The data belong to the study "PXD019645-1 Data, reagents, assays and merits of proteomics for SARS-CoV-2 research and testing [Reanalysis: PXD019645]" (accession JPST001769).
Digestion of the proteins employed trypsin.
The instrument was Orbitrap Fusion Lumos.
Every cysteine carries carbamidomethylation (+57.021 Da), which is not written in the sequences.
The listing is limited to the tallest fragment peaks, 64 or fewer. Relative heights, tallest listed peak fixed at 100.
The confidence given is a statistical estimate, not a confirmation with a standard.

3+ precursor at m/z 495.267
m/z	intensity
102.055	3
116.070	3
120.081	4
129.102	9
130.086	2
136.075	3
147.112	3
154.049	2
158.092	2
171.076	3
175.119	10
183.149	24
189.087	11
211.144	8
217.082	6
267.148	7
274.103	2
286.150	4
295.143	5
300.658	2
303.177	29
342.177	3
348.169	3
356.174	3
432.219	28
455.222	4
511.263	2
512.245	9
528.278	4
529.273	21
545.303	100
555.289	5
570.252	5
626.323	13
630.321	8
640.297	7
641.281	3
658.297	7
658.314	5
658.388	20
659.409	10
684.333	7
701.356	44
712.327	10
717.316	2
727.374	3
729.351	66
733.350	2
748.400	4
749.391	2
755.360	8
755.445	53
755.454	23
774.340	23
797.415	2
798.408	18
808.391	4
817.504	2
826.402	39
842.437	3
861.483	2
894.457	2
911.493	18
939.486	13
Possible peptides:
- KREDEAPILEQR	99%
Modified residues: none
Matched intensity: 73%
Bond coverage: 8 of 11
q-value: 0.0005
Measured neutral mass: 1482.779 Da
Assigned peaks: imm. E (102.055), y1-NH3 (158.092), y1 (175.119), int PI-CO (183.149), int PI (211.144), y2-NH3 (286.150), y2 (303.177), b6-H2O++ (356.174), y3 (432.219), b4-H2O (511.263), b4-NH3 (512.245), y4-NH3 (528.278), b4 (529.273), y4 (545.303), a5 (630.321), b5-NH3 (641.281), b5 (658.314), y5 (658.388), a6 (701.356), b6-NH3 (712.327), b6 (729.351), y6 (755.445), a7 (798.408), b7-H2O (808.391), b7 (826.402), a8 (911.493), b8 (939.486)